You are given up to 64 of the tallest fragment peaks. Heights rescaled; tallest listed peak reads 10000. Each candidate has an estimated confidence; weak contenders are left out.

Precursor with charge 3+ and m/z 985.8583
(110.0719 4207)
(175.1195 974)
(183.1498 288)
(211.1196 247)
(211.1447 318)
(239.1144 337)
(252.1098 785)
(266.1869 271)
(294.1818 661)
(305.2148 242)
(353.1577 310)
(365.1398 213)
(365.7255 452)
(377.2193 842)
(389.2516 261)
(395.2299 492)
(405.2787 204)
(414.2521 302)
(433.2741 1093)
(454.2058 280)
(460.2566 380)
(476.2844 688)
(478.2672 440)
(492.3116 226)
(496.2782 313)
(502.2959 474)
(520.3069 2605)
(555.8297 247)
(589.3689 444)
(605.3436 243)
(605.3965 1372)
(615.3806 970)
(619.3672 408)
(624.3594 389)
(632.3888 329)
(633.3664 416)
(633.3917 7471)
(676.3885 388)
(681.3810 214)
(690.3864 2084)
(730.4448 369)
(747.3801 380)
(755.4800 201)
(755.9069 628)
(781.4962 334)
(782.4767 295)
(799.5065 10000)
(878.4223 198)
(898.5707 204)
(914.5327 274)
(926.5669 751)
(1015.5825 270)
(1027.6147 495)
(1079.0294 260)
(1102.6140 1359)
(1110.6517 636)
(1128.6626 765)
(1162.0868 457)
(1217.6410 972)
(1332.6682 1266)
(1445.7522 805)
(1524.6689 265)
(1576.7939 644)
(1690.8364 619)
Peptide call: (+304.21)-QSLPPVTTHNMIDDSTDPILSTIR [very high]
Elemental formula: C121[13C]7H212N32[15N]2O43S
Mass error: +6.3 ppm
Explained intensity: 90%
Species: Mus musculus
Observed mass: 2954.553 Da
Peak labels:
  110.0719 Imm-H
  175.1195 y1
  183.1498 LP-CO internal
  211.1196 TH-CO internal
  211.1447 LP internal
  239.1144 TH internal
  252.1098 HN internal
  294.1818 PPV internal
  305.2148 cleaved tag
  353.1577 THN internal
  389.2516 y3
  395.2299 SLPP internal
  405.2787 a1
  433.2741 b1
  454.2058 TTHN internal
  476.2844 y4
  492.3116 a2
  496.2782 PPVTT internal
  502.2959 b2-H2O
  520.3069 b2
  589.3689 y5
  605.3965 a3
  615.3806 b3-H2O
  624.3594 b9-H2O++
  633.3664 b9++
  633.3917 b3
  681.3810 b10-H2O++
  690.3864 b10++
  730.4448 b4
  755.9069 b11++
  781.4962 y7-H2O
  782.4767 y7-NH3
  799.5065 y7
  898.5707 a6
  914.5327 y8
  926.5669 b6
  1015.5825 y9
  1027.6147 b7
  1079.0294 b17++
  1102.6140 y10
  1110.6517 b8-H2O
  1128.6626 b8
  1162.0868 y21++
  1217.6410 y11
  1332.6682 y12
  1445.7522 y13
  1576.7939 y14
  1690.8364 y15

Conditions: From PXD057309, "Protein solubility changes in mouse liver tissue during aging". This sample is of Mus musculus origin. The study examines how protein solubility changes in mouse liver with age, profiling soluble and insoluble (insolubilome) protein fractions. Liver tissue fractions from mice of different ages were TMT 18-plex labelled, pooled and fractionated, so each run holds all conditions. Recorded for this sample: run type: fraction series; material: liver; fraction: 40. Digestion was done with trypsin. For these measurements the instrument was Orbitrap Exploris 480 and fragmentation was done by HCD.